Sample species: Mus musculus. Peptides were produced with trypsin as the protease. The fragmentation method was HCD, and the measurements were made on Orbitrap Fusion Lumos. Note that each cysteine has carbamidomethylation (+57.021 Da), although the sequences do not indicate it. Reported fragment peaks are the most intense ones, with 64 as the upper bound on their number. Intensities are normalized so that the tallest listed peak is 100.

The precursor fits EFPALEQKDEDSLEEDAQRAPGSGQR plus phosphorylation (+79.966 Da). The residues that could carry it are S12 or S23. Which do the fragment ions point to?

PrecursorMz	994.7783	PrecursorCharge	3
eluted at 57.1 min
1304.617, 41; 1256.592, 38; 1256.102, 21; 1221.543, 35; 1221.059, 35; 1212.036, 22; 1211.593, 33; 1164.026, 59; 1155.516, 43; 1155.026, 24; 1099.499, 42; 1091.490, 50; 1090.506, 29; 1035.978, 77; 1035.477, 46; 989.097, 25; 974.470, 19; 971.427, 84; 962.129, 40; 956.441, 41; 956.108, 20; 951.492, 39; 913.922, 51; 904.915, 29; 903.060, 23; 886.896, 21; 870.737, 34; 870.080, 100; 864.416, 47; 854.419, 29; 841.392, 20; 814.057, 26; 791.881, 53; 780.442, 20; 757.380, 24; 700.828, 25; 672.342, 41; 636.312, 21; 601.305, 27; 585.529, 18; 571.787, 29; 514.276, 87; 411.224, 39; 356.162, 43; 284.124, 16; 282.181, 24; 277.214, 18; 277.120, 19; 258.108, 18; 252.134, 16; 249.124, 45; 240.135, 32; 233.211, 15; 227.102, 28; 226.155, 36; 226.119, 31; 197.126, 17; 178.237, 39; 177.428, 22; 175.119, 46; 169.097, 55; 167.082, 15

S12 bears the modification, and the peptide is EFPALEQKDEDS(ph)LEEDAQRAPGSGQR. Fits S12, not S23: y10 2+ at 514.276, y11 2+ at 571.787 and y7 at 672.342.

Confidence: 0.99
Peaks accounted for:
514.276 → y10 2+
971.427 → y18-H3PO4 2+
1035.978 → y19-H3PO4 2+ iso1
1164.026 → y21-H3PO4 2+
169.097 → int. PA
791.881 → y15-H3PO4 2+
913.922 → y17-H3PO4 2+
175.119 → y1
1035.477 → y19-H3PO4 2+
249.124 → a2
356.162 → b3-H2O
1099.499 → y20-H3PO4 2+
672.342 → y7
1304.617 → y24-H3PO4 2+
962.129 → prec-H3PO4 3+
411.224 → int. PALE
226.119 → int. APG
571.787 → y11 2+
601.305 → y6
700.828 → y13 2+
989.097 → prec-NH3 3+
282.181 → int. PAL
757.380 → y14 2+
636.312 → y12 2+
1256.102 → y23-H3PO4 2+
277.120 → b2
258.108 → int. EQ